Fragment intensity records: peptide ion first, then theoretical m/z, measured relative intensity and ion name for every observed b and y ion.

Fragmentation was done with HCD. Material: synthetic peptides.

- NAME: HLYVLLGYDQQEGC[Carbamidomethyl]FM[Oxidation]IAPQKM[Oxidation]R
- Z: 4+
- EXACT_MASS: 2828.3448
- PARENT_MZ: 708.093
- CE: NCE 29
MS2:
175.12 (9) <y(1)>
251.15 (24) <b(2)>
322.15 (3) <y(2)>
338.18 (6) <y(5)(2+)>
370.23 (12) <b(6)(2+)>
373.70 (3) <y(6)(2+)>
398.74 (12) <b(7)(2+)>
414.21 (18) <b(3)>
430.24 (3) <y(7)(2+)>
503.76 (6) <y(8)(2+)>
513.28 (48) <b(4)>
577.30 (15) <y(9)(2+)>
578.31 (6) <y(4)>
626.37 (100) <b(5)>
657.31 (12) <y(10)(2+)>
665.84 (6) <b(11)(2+)>
675.36 (55) <y(5)>
685.82 (70) <y(11)(2+)>
730.36 (3) <b(12)(2+)>
739.45 (61) <b(6)>
746.40 (27) <y(6)>
750.34 (70) <y(12)(2+)>
796.47 (97) <b(7)>
814.37 (45) <y(13)(2+)>
838.89 (9) <b(14)(2+)>
859.48 (9) <y(7)>
878.40 (18) <y(14)(2+)>
935.92 (24) <y(15)(2+)>
959.53 (21) <b(8)>
1006.52 (6) <y(8)>
1045.96 (9) <y(17)(2+)>
1074.56 (12) <b(9)>
1202.62 (6) <b(10)>
//

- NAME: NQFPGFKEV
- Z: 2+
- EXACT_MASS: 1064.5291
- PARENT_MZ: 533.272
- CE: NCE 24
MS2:
118.09 (5) <y(1)>
243.11 (66) <b(2)>
247.13 (1) <y(2)>
338.69 (3) <y(6)(2+)>
375.22 (6) <y(3)>
390.18 (40) <b(3)>
412.22 (3) <y(7)(2+)>
474.73 (7) <b(8)(2+)>
476.25 (2) <y(8)(2+)>
522.29 (2) <y(4)>
579.31 (5) <y(5)>
676.37 (100) <y(6)>
691.32 (3) <b(6)>
819.41 (2) <b(7)>
823.43 (53) <y(7)>
//

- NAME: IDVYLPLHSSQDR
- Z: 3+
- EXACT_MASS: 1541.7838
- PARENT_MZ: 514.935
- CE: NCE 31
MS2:
175.12 (13) <y(1)>
229.12 (31) <b(2)>
328.19 (6) <b(3)>
365.17 (24) <y(6)(2+)>
421.71 (5) <y(7)(2+)>
470.24 (100) <y(8)(2+)>
491.25 (4) <b(4)>
505.24 (5) <y(4)>
526.78 (28) <y(9)(2+)>
592.27 (25) <y(5)>
608.31 (16) <y(10)(2+)>
657.84 (11) <y(11)(2+)>
715.36 (18) <y(12)(2+)>
729.33 (23) <y(6)>
842.41 (9) <y(7)>
939.46 (92) <y(8)>
1052.55 (7) <y(9)>
1215.61 (3) <y(10)>
//

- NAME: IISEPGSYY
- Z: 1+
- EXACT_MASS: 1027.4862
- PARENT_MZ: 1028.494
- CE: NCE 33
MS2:
182.08 (3) <y(1)>
227.18 (16) <b(2)>
314.21 (8) <b(3)>
345.14 (15) <y(2)>
432.18 (3) <y(3)>
443.25 (3) <b(4)>
489.20 (3) <y(4)>
586.25 (100) <y(5)>
//

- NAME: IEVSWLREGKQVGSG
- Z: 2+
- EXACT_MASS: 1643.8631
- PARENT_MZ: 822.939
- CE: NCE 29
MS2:
163.07 (10) <y(2)>
243.13 (100) <b(2)>
319.16 (16) <y(4)>
342.20 (19) <b(3)>
447.22 (18) <y(5)>
652.34 (25) <y(12)(2+)>
663.86 (69) <b(11)(2+)>
701.88 (88) <y(13)(2+)>
713.40 (55) <b(12)(2+)>
766.40 (49) <y(14)(2+)>
917.48 (16) <y(9)>
1013.54 (15) <b(8)>
1030.56 (30) <y(10)>
1198.66 (45) <b(10)>
1216.64 (18) <y(11)>
1303.68 (39) <y(12)>
1326.72 (27) <b(11)>
1402.74 (19) <y(13)>
//

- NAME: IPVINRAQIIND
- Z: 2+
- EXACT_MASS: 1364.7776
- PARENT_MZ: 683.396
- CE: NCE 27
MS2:
134.04 (2) <y(1)>
211.14 (32) <b(2)>
248.09 (81) <y(2)>
310.21 (29) <b(3)>
361.17 (34) <y(3)>
423.30 (8) <b(4)>
446.77 (65) <b(8)(2+)>
474.26 (10) <y(4)>
503.31 (100) <b(9)(2+)>
537.34 (2) <b(5)>
559.86 (42) <b(10)(2+)>
602.31 (4) <y(5)>
616.88 (39) <b(11)(2+)>
626.85 (91) <y(11)(2+)>
673.35 (2) <y(6)>
693.44 (6) <b(6)>
764.48 (7) <b(7)>
829.45 (5) <y(7)>
892.54 (44) <b(8)>
943.50 (24) <y(8)>
1005.62 (66) <b(9)>
1056.58 (34) <y(9)>
1118.70 (45) <b(10)>
1155.65 (30) <y(10)>
1252.70 (16) <y(11)>
//

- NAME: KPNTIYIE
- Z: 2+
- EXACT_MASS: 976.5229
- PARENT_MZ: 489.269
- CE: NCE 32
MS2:
148.06 (75) <y(1)>
226.15 (6) <b(2)>
261.14 (23) <y(2)>
441.25 (7) <b(4)>
554.33 (40) <b(5)>
717.39 (100) <b(6)>
830.48 (23) <b(7)>
//

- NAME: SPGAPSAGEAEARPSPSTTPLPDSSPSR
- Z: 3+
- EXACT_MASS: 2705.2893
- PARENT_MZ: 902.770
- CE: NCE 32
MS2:
185.09 (9) <b(2)>
242.11 (38) <b(3)>
313.15 (31) <b(4)>
373.18 (2) <y(7)(2+)>
533.27 (19) <y(5)>
745.35 (9) <y(7)>
841.43 (1) <y(16)(2+)>
876.95 (10) <y(17)(2+)>
941.47 (4) <y(18)(2+)>
955.48 (9) <y(9)>
976.99 (9) <y(19)(2+)>
1041.51 (2) <y(20)(2+)>
1070.02 (16) <y(21)(2+)>
1105.54 (9) <y(22)(2+)>
1149.05 (11) <y(23)(2+)>
1197.58 (100) <y(24)(2+)>
1233.10 (4) <y(25)(2+)>
1261.61 (12) <y(26)(2+)>
1525.75 (2) <y(15)>
//

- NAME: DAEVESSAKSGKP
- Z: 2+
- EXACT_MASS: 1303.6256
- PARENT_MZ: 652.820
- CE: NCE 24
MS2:
116.07 (53) <y(1)>
187.07 (29) <b(2)>
244.17 (4) <y(2)>
301.19 (6) <y(3)>
316.11 (100) <b(3)>
388.22 (13) <y(4)>
415.18 (51) <b(4)>
445.73 (3) <y(9)(2+)>
495.27 (31) <y(10)(2+)>
516.31 (8) <y(5)>
544.22 (27) <b(5)>
559.79 (28) <y(11)(2+)>
587.35 (8) <y(6)>
595.29 (78) <b(12)(2+)>
631.26 (10) <b(6)>
674.38 (13) <y(7)>
718.29 (4) <b(7)>
761.42 (43) <y(8)>
789.33 (5) <b(8)>
890.46 (59) <y(9)>
917.42 (5) <b(9)>
989.53 (27) <y(10)>
1004.45 (8) <b(10)>
1061.47 (13) <b(11)>
1118.57 (3) <y(11)>
1189.57 (48) <b(12)>
//

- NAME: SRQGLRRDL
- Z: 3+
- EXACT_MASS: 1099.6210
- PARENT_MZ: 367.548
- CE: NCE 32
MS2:
132.10 (8) <y(1)>
186.60 (6) <b(3)(2+)>
202.12 (5) <y(3)(2+)>
215.11 (12) <b(4)(2+)>
244.14 (34) <b(2)>
247.13 (4) <y(2)>
271.66 (4) <b(5)(2+)>
280.17 (13) <y(4)(2+)>
349.71 (16) <b(6)(2+)>
365.22 (13) <y(6)(2+)>
372.20 (12) <b(3)>
403.23 (25) <y(3)>
427.76 (13) <b(7)(2+)>
429.22 (95) <b(4)>
542.30 (100) <b(5)>
559.33 (10) <y(4)>
698.41 (6) <b(6)>
//

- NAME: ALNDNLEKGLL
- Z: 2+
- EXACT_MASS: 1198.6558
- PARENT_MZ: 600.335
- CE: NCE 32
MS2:
132.10 (78) <y(1)>
185.13 (95) <b(2)>
245.19 (16) <y(2)>
299.17 (18) <b(3)>
302.21 (2) <y(3)>
414.20 (17) <b(4)>
430.30 (76) <y(4)>
478.25 (7) <b(9)(2+)>
508.27 (3) <y(9)(2+)>
528.24 (8) <b(5)>
534.79 (2) <b(10)(2+)>
559.34 (69) <y(5)>
564.82 (2) <y(10)(2+)>
641.33 (16) <b(6)>
672.43 (34) <y(6)>
786.47 (45) <y(7)>
898.46 (6) <b(8)>
901.50 (43) <y(8)>
955.48 (91) <b(9)>
1015.54 (100) <y(9)>
1068.57 (29) <b(10)>
1128.63 (3) <y(10)>
//

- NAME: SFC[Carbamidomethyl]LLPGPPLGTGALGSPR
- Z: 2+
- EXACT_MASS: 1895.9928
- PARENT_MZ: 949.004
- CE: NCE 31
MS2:
235.11 (4) <b(2)>
272.17 (2) <y(2)>
395.14 (28) <b(3)>
416.23 (2) <y(4)>
508.22 (10) <b(4)>
561.82 (22) <y(12)(2+)>
590.33 (2) <y(13)(2+)>
621.31 (2) <b(5)>
638.85 (14) <y(14)(2+)>
657.37 (2) <y(7)>
695.40 (3) <y(15)(2+)>
815.44 (5) <y(9)>
1025.57 (6) <y(11)>
1122.63 (8) <y(12)>
1179.65 (7) <y(13)>
1276.70 (100) <y(14)>
1389.78 (5) <y(15)>
//